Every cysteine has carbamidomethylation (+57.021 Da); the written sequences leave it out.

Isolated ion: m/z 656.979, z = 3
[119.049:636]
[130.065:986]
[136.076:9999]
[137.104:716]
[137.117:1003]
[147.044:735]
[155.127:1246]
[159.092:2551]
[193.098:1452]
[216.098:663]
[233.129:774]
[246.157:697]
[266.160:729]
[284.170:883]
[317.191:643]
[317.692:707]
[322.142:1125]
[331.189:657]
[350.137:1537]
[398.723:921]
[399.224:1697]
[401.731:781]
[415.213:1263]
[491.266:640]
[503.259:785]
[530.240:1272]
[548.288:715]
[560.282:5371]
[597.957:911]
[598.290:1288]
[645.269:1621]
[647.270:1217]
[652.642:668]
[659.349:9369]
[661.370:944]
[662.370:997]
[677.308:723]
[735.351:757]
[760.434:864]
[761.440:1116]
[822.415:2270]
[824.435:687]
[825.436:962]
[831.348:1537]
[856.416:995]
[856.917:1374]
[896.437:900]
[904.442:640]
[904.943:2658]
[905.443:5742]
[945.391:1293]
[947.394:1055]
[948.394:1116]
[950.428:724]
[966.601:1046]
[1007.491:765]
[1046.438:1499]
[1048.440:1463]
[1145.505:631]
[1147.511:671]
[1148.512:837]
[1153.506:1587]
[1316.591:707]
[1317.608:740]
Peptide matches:
1. YPIEHGIITNWDDMEK(+8.01), probability 0.99
Formula: C82[13C]6H129N19[15N]2O28S
Bond coverage: 9 of 15
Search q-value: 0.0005
Precursor neutral mass: 1967.915 Da
Matched peaks: Imm-Y = 136.076, y1-H2O = 137.117, y1 = 155.127, Imm-W = 159.092, a2 = 233.129, y2-H2O = 266.160, y2 = 284.170, y3 = 415.213, b4 = 503.259, y4 = 530.240, y5 = 645.269, y6 = 831.348, y7 = 945.391, y8 = 1046.438

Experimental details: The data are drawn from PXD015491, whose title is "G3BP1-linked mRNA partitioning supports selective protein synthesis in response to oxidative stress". The material is from Homo sapiens. Sample conditions: strain: PC-3; material: cells; extract: streptavidin pull-down of APEX-biotinylated proteins; silac mix: light empty-vector APEX control and heavy APEX-G3BP1. The protease here was trypsin. Spectra were recorded on Orbitrap Fusion Lumos using HCD fragmentation.